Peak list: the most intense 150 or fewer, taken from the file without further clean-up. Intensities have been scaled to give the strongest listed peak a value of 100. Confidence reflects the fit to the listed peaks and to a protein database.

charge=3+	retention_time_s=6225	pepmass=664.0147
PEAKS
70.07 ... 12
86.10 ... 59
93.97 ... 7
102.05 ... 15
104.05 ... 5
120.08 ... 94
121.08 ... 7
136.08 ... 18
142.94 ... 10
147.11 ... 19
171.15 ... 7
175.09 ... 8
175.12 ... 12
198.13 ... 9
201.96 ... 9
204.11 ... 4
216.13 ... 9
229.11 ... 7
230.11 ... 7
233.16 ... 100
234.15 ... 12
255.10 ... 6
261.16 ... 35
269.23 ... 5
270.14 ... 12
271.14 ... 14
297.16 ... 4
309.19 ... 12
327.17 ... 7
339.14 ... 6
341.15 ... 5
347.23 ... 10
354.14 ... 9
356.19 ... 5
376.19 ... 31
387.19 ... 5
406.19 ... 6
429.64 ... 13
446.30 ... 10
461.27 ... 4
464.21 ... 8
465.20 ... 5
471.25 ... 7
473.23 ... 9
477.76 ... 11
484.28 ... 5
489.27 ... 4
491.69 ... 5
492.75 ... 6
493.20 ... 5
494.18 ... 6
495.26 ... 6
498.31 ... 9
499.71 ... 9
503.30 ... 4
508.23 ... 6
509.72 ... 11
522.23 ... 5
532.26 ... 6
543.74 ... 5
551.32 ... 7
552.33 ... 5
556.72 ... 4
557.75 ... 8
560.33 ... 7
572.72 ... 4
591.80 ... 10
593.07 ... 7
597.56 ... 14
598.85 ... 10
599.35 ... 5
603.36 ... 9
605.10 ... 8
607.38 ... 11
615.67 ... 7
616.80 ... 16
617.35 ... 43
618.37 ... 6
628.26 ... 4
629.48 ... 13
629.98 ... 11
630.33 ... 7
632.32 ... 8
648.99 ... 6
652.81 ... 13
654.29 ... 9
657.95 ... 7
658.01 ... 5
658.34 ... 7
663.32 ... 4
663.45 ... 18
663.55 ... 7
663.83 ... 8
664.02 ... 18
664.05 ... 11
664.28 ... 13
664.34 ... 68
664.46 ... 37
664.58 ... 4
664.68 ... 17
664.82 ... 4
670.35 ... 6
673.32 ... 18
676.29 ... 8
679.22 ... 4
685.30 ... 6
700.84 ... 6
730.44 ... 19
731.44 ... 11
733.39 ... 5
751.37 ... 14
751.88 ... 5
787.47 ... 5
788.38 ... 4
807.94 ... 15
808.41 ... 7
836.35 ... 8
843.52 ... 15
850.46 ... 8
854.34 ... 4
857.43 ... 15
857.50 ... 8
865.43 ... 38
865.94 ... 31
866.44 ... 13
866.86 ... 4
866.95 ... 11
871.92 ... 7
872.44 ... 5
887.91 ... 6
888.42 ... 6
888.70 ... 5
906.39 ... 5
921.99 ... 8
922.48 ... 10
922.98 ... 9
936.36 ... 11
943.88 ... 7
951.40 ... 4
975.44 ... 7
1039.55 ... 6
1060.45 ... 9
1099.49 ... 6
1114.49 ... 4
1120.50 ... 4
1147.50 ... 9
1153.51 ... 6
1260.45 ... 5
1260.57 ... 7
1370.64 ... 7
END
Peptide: no reliable match
Measured neutral mass: 1989.022 Da

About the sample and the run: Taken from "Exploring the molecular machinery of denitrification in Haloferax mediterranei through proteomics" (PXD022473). Origin (species): Haloferax mediterranei ATCC 33500. Recorded for this sample: strain: R-4 (ATCC 33500); material: membrane fraction (detergent micelles); genotype: wild type; treatment: anaerobic with 50 mM nitrate (denitrifying); time: 6 days anaerobic incubation; medium: 20% salt water with 0.5% yeast extract; extract: Triton X-100 solubilised membrane proteins; method: reversed-phase peptide LC, positive ESI QTOF, Auto MS/MS. The protease used was trypsin. For these spectra the fragmentation method was CID.